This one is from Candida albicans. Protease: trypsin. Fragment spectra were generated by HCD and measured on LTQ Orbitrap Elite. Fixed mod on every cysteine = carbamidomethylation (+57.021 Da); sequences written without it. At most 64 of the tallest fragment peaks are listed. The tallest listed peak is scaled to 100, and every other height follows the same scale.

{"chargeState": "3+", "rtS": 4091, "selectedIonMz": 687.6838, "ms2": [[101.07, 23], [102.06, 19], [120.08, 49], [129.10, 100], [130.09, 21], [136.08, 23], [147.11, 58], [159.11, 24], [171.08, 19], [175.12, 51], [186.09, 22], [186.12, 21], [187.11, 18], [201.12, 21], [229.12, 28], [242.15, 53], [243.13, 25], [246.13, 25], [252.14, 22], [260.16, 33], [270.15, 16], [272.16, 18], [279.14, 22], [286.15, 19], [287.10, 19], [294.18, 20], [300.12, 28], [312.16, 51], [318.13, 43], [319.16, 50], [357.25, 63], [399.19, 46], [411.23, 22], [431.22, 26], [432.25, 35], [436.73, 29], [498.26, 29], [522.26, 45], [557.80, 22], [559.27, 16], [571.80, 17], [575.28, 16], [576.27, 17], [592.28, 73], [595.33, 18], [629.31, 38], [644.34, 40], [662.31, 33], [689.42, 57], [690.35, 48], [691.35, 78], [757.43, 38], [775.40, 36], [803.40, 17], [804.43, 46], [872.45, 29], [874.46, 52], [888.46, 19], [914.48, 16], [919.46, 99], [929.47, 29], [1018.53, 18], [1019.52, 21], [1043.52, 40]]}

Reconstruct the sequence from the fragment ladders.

Taking the precursor at m/z 687.6838 with its charge of 3+, we get a neutral mass of 2060.030 Da.

Beginning at water plus a proton (19.018), read the y ions from the C-terminus:
y1 147.11: +128.09 = K
y3 319.16: +172.05 = possibly D + G (order not shown)
y4 432.25: +113.09 = L/I
y5 592.28: +160.03 = C(+57.02)
y6 691.35: +99.07 = V
y7 804.43: +113.08 = L/I
y8 919.46: +115.03 = D
y9 1018.53: +99.07 = V
Going from the last y ion to the whole peptide (MH+): 1042.51 = an unread stretch

From the N-terminus, the b series, with one proton (1.007) as its origin:
b ion 644.34: +643.33 = an unread stretch
b ion 757.43: +113.09 = L/I
b ion 872.45: +115.02 = a gap consistent with D
b ion 929.47: +57.02 = G
b ion 1043.52: +114.05 = N

From these steps alone: {643.33}L{115.02}GNVDLVCL{172.05}K. L is written for L/I.

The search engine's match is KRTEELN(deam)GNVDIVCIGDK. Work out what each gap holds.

KRTEE accounts for the 643.33 gap (calc. 643.329).
N(deam) accounts for the 115.02 gap (calc. 115.027).
GD accounts for the 172.05 gap (calc. 172.048).
Total: 2060.021 Da calculated, 2060.030 Da from the precursor.

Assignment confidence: 99%
Identified fragments:
imm(E) 102.06
y1-H2O 129.10
y1-NH3 130.09
y1 147.11
internal N(deam)GN 287.10
y3 319.16
y4 432.25
b7++ 436.73
b9++ 522.26
y15+++ 559.27
b10++ 571.80
y5 592.28
b11++ 629.31
b5 644.34
y6 691.35
b6 757.43
y7 804.43
b7 872.45
y8 919.46
b8 929.47
y9 1018.53
b9 1043.52